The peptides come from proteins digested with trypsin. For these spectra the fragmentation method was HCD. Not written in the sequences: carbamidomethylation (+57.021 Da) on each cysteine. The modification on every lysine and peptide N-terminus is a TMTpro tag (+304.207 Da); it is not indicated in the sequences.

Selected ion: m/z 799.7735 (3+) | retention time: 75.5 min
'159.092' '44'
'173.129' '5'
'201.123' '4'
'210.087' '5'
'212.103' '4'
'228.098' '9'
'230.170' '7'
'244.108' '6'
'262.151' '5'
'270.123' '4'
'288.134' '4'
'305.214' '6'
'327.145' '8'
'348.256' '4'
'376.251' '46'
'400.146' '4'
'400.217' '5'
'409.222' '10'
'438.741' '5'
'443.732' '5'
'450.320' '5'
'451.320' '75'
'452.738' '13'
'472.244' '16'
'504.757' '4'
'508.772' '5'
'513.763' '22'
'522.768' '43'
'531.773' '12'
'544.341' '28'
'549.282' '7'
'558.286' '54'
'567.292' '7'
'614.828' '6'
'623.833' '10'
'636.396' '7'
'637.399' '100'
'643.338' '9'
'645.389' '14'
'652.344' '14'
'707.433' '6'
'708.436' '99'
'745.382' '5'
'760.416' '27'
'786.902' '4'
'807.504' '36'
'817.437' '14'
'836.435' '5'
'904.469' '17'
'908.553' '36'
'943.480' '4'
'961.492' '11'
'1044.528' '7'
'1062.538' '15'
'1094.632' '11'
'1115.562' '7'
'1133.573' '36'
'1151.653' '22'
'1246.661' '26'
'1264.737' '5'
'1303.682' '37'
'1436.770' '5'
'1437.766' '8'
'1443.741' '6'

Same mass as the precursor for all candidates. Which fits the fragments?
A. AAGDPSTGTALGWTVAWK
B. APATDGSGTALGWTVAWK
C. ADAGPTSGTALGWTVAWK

APATDGSGTALGWTVAWK (B). Matched fragment ions of the b and y series: 15 for A, 19 for B and 16 for C.

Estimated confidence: very high
Peak identities: 159.092 = imm W, 173.129 = internal TV-CO, 201.123 = internal TV, 244.108 = internal GW, 270.123 = internal WT-H2O, 288.134 = internal WT, 305.214 = cleaved tag, 348.256 = a1, 376.251 = b1, 451.320 = y1, 544.341 = b3, 637.399 = y2, 645.389 = b4, 708.436 = y3, 760.416 = b5, 807.504 = y4, 817.437 = b6, 904.469 = b7, 908.553 = y5, 943.480 = b8-H2O, 961.492 = b8, 1044.528 = b9-H2O, 1062.538 = b9, 1094.632 = y6, 1115.562 = b10-H2O, 1133.573 = b10, 1151.653 = y7, 1246.661 = b11, 1264.737 = y8, 1303.682 = b12